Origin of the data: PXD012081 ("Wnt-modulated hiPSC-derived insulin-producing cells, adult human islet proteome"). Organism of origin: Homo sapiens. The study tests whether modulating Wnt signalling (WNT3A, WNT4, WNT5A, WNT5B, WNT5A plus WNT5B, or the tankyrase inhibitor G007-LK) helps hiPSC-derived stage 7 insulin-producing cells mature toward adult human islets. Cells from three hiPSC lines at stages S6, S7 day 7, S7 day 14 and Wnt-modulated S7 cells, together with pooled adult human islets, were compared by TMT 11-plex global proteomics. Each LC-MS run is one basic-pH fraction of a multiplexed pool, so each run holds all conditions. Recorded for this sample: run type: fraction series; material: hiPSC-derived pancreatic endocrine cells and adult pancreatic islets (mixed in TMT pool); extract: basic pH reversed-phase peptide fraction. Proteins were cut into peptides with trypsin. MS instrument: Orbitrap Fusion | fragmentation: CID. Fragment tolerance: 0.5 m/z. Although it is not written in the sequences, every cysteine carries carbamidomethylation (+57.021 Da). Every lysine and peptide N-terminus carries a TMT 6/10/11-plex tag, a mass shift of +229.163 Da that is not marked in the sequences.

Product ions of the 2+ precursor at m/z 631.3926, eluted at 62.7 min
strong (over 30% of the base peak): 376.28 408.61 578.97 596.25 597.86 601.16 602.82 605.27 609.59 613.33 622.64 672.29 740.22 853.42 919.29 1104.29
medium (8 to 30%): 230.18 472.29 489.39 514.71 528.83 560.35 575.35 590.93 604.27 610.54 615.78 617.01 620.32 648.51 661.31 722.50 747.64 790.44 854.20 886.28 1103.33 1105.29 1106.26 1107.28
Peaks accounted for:
  376.28 y1
  472.29 b2
  489.39 y2
  560.35 y3
  601.16 b3
  622.64 prec-H2O(2+)
  661.31 y4
  790.44 y5
  886.28 b6
  919.29 y6
First choice: IEETALK
Estimated confidence: high
Molecular formula: C51[13C]8H102N10[15N]2O17 | Mass error: +0.9 ppm | Explained intensity: 24% | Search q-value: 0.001 | Protein match: Leucine-rich repeat-containing protein 41 (LRRC41, Q15345) | Precursor neutral mass: 1260.771 Da | Order not shown by the fragments: none